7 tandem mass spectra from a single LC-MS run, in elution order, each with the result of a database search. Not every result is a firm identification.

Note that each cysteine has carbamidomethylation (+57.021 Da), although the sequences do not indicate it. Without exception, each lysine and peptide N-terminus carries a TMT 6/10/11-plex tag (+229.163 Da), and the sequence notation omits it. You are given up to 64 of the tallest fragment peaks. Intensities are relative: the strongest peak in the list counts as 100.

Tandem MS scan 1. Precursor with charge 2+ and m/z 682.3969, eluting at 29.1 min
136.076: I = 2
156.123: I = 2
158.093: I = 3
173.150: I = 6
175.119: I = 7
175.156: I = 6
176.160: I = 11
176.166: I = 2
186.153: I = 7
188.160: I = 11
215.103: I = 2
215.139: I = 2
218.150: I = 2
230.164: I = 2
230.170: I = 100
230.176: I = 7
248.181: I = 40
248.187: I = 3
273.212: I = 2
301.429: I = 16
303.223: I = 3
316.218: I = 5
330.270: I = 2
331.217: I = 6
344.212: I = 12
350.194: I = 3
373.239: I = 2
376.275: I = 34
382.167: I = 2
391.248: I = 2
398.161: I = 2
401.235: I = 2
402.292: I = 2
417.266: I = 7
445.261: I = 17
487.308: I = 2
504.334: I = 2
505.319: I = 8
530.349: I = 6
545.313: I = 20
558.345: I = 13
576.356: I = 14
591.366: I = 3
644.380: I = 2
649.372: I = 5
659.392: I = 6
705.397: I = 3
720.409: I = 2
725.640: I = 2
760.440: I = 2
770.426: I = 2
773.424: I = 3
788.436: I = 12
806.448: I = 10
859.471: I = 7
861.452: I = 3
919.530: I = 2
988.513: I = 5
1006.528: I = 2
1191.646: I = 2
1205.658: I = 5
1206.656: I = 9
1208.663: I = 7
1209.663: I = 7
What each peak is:
m/z 376.275: y1+ +K
m/z 505.319: y2+ +E
m/z 576.356: y3+ +A
m/z 705.397: y4+ +E
m/z 806.448: y5+ +T
m/z 919.530: y6+ +L
m/z 344.212: b1+ +N
m/z 445.261: b2+ +T
m/z 558.345: b3+ +L
m/z 659.392: b4+ +T
m/z 788.436: b5+ +E
m/z 859.471: b6+ +A
m/z 988.513: b7+ +E
m/z 487.308: y2-H2O+
m/z 770.426: b5-H2O+
m/z 316.218: a1+
m/z 417.266: a2+
m/z 530.349: a3+
m/z 760.440: a5+
m/z 230.170: tag ion
Best candidate: NTLTEAEK - 0.99
PTMs: only the fixed ones
Formula: C53[13C]8H104N12[15N]2O20
Observed mass: 1362.779 Da

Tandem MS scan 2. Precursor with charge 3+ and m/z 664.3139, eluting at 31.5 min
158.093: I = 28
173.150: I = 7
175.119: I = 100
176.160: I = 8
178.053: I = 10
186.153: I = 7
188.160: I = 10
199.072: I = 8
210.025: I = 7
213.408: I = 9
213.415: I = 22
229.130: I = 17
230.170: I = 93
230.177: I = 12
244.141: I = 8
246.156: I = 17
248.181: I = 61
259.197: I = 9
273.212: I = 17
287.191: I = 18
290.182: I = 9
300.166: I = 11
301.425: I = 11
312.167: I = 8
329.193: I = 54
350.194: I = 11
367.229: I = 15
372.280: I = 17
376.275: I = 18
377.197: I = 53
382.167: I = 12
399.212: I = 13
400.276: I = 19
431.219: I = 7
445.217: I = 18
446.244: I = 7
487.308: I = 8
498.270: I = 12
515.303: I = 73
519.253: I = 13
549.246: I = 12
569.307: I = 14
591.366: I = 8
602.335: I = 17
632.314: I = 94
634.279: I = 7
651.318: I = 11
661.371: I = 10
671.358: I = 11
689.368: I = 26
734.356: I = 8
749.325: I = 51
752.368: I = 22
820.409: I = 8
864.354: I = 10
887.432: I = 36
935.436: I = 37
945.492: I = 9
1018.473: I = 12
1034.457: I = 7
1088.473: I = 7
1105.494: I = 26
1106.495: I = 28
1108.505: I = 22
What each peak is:
m/z 175.119: y1+ +R
m/z 519.253: y4+ +TQN[Deamidated]
m/z 634.279: y5+ +D
m/z 367.229: b1+ +H
m/z 498.270: b2+ +M
m/z 569.307: b3+ +A
m/z 399.212: b5++ +LD
m/z 158.093: y1-NH3+
m/z 230.170: tag ion
Best candidate: HMALDM[Oxidation]GNEIDTQN[Deamidated]R - 0.85; alternatively HMALDM[Oxidation]GNEIDTQ[Deamidated]NR - 0.15
The doubt is over which residue is modified.
PTMs: oxidation on M6 and deamidation on N14
Formula: C77[13C]4H132N23[15N]O30S2
Observed mass: 1989.920 Da

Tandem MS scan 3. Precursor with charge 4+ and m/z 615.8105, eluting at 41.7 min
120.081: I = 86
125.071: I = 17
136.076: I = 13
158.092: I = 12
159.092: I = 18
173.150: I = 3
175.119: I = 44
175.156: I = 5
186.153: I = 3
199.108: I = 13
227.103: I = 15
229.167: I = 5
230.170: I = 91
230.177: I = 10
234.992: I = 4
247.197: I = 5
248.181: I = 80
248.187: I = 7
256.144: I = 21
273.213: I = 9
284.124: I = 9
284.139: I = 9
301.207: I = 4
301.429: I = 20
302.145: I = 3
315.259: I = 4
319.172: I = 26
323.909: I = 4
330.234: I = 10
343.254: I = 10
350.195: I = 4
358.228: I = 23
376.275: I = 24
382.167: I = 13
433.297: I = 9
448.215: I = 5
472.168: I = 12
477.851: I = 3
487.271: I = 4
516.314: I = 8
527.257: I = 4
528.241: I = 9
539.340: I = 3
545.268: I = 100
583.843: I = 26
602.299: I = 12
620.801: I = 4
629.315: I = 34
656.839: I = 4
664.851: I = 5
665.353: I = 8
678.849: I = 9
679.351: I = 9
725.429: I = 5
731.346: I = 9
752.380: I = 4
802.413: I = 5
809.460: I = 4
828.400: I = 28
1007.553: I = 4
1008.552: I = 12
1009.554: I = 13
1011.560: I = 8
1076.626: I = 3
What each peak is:
m/z 175.119: y1+ +R
m/z 319.172: y3+ +GS
m/z 448.215: y4+ +E
m/z 545.268: y5+ +P
m/z 731.346: y6+ +W
m/z 828.400: y7+ +P
m/z 629.315: b8++
m/z 678.849: b9++ +V
m/z 752.380: b10++ +F
m/z 158.092: y1-NH3+
m/z 302.145: y3-NH3+
m/z 527.257: y5-H2O+
m/z 528.241: y5-NH3+
m/z 620.801: b8-NH3++
m/z 284.124: PEG internal
m/z 120.081: immonium F
m/z 159.092: immonium W
m/z 230.170: tag ion
m/z 679.351: b9++ M+1
Best candidate: CRRPEEAEVFQPWPEGSR with an M+1 precursor - 0.99
PTMs: only the fixed ones
Formula: C104[13C]4H164N31[15N]O32S
Observed mass: 2459.213 Da (M+1 peak)

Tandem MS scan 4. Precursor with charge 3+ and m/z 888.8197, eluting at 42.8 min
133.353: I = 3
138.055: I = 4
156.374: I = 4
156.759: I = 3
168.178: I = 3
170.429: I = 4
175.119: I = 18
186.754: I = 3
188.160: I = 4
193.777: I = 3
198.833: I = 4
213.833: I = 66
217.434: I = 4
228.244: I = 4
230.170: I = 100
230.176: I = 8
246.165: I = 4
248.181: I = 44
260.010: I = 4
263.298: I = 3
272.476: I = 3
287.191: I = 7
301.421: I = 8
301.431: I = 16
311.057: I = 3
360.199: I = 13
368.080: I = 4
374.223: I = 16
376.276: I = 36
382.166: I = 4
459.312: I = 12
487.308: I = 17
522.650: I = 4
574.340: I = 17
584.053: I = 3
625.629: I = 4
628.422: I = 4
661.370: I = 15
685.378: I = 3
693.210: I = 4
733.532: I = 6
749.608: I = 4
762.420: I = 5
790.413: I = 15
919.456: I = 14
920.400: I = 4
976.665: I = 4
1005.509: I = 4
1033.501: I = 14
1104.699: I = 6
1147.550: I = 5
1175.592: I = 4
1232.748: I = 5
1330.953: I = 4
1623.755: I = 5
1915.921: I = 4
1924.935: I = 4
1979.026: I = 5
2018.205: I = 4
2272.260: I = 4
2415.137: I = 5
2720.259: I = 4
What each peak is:
m/z 376.276: y1+ +K
m/z 733.532: y2+ +K
m/z 1104.699: y5+ +EEL
m/z 287.191: b1+ +G
m/z 374.223: b2+ +S
m/z 487.308: b3+ +L
m/z 574.340: b4+ +S
m/z 661.370: b5+ +S
m/z 790.413: b6+ +E
m/z 919.456: b7+ +E
m/z 1033.501: b8+ +N
m/z 1147.550: b9+ +N
m/z 459.312: a3+
m/z 762.420: a6+
m/z 1005.509: a8+
m/z 230.170: tag ion
Best candidate: GSLSSEENNQGVQEELKK with an M+1 precursor - 0.85; alternatively GSLSSEENNQ[Deamidated]GVQEELKK - 0.10
Deamidation and a 13C precursor both add about 1 Da.
PTMs: only the fixed ones
Formula: C104[13C]12H194N27[15N]3O40
Observed mass: 2663.437 Da (M+1 peak)

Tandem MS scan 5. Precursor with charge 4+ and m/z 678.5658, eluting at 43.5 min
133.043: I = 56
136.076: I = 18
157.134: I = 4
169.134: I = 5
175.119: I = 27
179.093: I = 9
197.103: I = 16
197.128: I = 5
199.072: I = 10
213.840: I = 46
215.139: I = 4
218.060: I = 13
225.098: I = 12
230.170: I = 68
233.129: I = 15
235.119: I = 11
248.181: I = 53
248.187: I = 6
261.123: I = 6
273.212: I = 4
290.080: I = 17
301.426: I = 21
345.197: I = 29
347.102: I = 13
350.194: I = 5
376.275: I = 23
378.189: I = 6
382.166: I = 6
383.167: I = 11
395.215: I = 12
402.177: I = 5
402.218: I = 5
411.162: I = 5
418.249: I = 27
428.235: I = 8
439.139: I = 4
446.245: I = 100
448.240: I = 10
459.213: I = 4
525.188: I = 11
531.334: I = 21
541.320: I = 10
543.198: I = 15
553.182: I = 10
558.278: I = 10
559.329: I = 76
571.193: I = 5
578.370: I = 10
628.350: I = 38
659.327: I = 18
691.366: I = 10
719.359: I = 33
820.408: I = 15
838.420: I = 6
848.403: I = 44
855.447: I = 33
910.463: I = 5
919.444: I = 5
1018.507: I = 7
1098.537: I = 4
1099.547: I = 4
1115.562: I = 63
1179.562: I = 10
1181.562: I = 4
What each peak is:
m/z 175.119: y1+ +R
m/z 459.213: y3+ +HM[Oxidation]
m/z 919.444: y7+
m/z 1179.562: y9+ +PY
m/z 345.197: b1+ +D
m/z 446.245: b2+ +T
m/z 559.329: b3+ +I
m/z 719.359: b4+ +C
m/z 848.403: b5+ +E
m/z 395.215: y3-CH4SO+
m/z 558.278: y4-CH4SO+
m/z 659.327: y5-CH4SO+
m/z 855.447: y7-CH4SO+
m/z 1018.507: y8-CH4SO+
m/z 1115.562: y9-CH4SO+
m/z 428.235: b2-H2O+
m/z 541.320: b3-H2O+
m/z 418.249: a2+
m/z 531.334: a3+
m/z 691.366: a4+
m/z 820.408: a5+
m/z 347.102: CGE internal
m/z 402.177: TYH internal
m/z 411.162: GESH internal
m/z 133.043: immonium C(cam)
m/z 136.076: immonium Y
m/z 230.170: tag ion
Best candidate: DTICELCGESHPYPVTYHM[Oxidation]R with an M+1 precursor - 0.85
PTMs: oxidation on M19
Formula: C113[13C]4H177N30[15N]O37S3
Observed mass: 2710.234 Da (M+1 peak)

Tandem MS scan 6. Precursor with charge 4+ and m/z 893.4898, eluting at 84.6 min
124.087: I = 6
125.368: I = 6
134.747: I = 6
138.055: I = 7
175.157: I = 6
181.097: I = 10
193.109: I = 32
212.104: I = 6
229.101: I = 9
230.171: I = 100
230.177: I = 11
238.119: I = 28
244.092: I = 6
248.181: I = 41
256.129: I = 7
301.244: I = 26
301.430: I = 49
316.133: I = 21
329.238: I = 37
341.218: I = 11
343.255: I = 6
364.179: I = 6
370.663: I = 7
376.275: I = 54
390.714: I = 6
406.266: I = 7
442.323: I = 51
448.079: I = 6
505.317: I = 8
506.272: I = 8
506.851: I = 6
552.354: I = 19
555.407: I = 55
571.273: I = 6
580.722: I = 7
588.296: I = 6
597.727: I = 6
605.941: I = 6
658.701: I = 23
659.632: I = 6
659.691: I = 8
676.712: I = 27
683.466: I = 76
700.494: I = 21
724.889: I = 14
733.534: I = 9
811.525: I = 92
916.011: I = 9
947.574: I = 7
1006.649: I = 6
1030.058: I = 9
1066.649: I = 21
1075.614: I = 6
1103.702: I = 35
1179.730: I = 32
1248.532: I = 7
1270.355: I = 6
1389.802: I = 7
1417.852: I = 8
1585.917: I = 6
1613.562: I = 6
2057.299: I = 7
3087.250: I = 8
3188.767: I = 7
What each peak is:
m/z 376.275: y1+ +K
m/z 733.534: y2+ +K
m/z 1006.649: y4+ +CL
m/z 1103.702: y5+ +P
m/z 552.354: y5++
m/z 1417.852: y8+ +LSN
m/z 329.238: b1+ +V
m/z 442.323: b2+ +I
m/z 555.407: b3+ +I
m/z 683.466: b4+ +Q
m/z 811.525: b5+ +Q
m/z 1066.649: b8+ +PTG
m/z 1179.730: b9+ +L
m/z 301.244: a1+
m/z 212.104: NP internal
m/z 229.101: MP internal
m/z 238.119: PTG-H2O internal
m/z 244.092: NE internal
m/z 256.129: PTG internal
m/z 506.272: PTGLH internal
m/z 230.171: tag ion
Best candidate: VIIQQPTGLHMPM[Oxidation]SMNELSNPCLKK with an M+1 precursor - 0.30; alternatively VIIQQPTGLHMPMSM[Oxidation]NELSNPCLKK with an M+1 precursor - 0.30; alternatively VIIQQPTGLHM[Oxidation]PMSMNELSNPCLKK with an M+1 precursor - 0.25; alternatively VIIQQPTGLHMP[Oxidation]MSMNELSNPCLKK with an M+1 precursor - 0.10
The doubt is over which residue is modified.
Observed mass: 3569.930 Da (M+1 peak)

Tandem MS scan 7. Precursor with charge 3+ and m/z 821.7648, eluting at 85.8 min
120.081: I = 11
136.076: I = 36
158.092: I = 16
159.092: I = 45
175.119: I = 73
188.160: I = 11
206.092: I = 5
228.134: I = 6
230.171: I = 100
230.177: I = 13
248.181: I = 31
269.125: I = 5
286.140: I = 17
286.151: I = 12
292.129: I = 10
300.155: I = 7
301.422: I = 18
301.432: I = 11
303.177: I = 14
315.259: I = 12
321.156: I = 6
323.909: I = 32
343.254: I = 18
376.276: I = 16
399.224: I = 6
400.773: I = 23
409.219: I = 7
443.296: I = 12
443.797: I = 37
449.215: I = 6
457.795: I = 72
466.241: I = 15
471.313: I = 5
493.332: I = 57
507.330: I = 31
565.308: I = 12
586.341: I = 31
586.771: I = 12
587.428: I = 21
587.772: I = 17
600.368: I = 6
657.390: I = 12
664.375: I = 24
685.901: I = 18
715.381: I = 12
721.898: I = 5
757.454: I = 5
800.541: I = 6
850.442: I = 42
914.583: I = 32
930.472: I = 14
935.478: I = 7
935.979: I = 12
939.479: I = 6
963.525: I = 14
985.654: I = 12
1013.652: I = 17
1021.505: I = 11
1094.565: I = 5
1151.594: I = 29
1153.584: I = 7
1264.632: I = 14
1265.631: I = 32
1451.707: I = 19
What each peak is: -
Best candidate: unassigned
Observed mass: 2462.273 Da

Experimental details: The sample was taken from Mus musculus. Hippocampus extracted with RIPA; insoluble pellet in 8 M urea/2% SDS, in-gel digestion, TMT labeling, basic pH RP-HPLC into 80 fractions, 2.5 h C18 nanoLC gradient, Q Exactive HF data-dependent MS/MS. The sample: run type: fraction series; material: hippocampus; time: 12 months of age; extract: RIPA-insoluble fraction (8 M urea, 2% SDS); tmt mix: wild type and N40K transgenic; fraction: 33. The sample was digested using trypsin. Setup: Q Exactive HF, HCD.